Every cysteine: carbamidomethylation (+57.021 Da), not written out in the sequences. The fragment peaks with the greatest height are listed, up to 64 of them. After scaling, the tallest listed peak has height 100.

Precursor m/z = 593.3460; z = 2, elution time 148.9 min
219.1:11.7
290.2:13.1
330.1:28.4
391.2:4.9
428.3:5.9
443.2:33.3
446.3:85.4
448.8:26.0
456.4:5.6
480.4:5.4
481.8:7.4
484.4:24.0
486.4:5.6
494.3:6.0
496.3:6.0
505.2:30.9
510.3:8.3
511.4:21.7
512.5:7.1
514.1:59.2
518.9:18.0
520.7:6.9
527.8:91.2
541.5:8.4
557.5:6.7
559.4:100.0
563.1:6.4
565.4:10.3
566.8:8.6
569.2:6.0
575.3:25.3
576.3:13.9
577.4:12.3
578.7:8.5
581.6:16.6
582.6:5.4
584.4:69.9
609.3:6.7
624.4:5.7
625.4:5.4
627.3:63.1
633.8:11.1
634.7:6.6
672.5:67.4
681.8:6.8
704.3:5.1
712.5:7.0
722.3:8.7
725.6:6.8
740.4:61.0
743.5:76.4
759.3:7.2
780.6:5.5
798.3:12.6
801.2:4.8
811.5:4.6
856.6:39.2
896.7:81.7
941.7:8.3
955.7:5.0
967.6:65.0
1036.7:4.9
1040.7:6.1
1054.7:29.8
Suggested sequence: DDVLAILRASL
Estimated probability: 99%
Formula: C52H92N14O17; Calculated mass: 1184.6765 Da; Error: +0.8 ppm; Explained intensity: 65%; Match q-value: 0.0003; From protein: Probable NADH-dependent butanol dehydrogenase 2 (yugK, O05240); Organism: Bacillus subtilis; Measured neutral mass: 1184.677 Da; Stretches of unproven order: none
Peaks accounted for:
219.1,y2
290.2,y3
446.3,y4
559.4,y5
672.5,y6
743.5,y7
856.6,y8
955.7,y9
330.1,b3
443.2,b4
627.3,b6
740.4,b7
448.8,b8²⁺
967.6,b9
484.4,b9²⁺
1054.7,b10
527.8,b10²⁺
428.3,y4-H2O
725.6,y7-H2O
496.3,b5-H2O
609.3,b6-H2O
1036.7,b10-H2O
486.4,a5
584.4,p-H2O²⁺

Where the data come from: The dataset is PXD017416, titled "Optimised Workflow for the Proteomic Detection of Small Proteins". This sample is of Bacillus subtilis subsp. subtilis str. 168 origin. Conditions of this sample: strain: 168 trp+; material: cells; extract: Lys-C digest; method: LTQ Orbitrap Elite, CID. The fragmentation method was CID. Fragments were measured at unit resolution, so match them within 0.5 m/z.